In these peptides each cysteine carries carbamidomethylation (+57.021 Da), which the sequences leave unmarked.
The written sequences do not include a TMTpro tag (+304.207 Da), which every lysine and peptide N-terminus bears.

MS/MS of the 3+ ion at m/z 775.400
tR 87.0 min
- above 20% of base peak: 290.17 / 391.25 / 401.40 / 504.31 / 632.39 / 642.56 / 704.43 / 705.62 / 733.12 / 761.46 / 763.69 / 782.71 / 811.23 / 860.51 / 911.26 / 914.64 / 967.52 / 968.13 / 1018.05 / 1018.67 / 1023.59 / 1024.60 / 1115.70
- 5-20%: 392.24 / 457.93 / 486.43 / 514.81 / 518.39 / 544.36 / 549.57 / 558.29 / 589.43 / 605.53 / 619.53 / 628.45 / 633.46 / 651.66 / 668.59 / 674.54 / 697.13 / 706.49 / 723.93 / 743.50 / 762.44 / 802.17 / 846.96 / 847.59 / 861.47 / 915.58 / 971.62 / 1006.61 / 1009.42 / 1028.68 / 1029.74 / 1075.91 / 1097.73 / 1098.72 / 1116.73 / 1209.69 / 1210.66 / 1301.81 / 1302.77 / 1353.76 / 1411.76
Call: NVADPLGGSWYVEQLTDR (confidence 99%)
Mods: only the fixed ones
Monoisotopic mass: 2323.1769 Da
Peak identities:
  642.56 b10-H2O^2+
  733.12 b11^2+
  967.52 b15^2+
  704.43 b4
  1018.05 b16^2+
  1023.59 y8
  761.46 y6
  860.51 y7
  391.25 y3
  290.17 y2
  811.23 y14^2+
  632.39 y5
  504.31 y4
  914.64 b6
  705.62 b4 13C
  782.71 b12^2+
  1024.60 y8 13C
  1115.70 b9
  911.26 b14^2+
  401.40 b5^2+
  651.66 b10^2+
  802.17 y14-H2O^2+
  861.47 y7 13C
  589.43 b3
  558.29 b9^2+
  846.96 b13^2+
  605.53 y9^2+
  549.57 b9-H2O^2+
  1028.68 b8
  971.62 b7
  1209.69 y9
  1301.81 b10
  723.93 b11-H2O^2+
  1116.73 b9 13C
  1302.77 b10 13C
  633.46 y5 13C
  915.58 b6 13C
  668.59 y11-H2O^2+
  743.50 y6-H2O
  1075.91 b17^2+
  392.24 y3 13C
  457.93 b6^2+
  1006.61 y8-NH3
  1210.66 y9 13C
  1029.74 b8 13C
  1353.76 y11
  518.39 b2

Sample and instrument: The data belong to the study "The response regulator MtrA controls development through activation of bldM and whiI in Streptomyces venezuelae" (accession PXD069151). Species of origin: Streptomyces venezuelae. Sample conditions: strain: NRRL B-65442; material: mycelium from agar colonies; time: 5 days; mixed channels: wild type and mtrA deletion, each on MYM agar and R2YE agar; genome: NZ_CP018074.1. Digest: trypsin. MS/MS on Orbitrap Eclipse, fragmentation by CID. The fragment scans are low resolution (about ±0.5 m/z).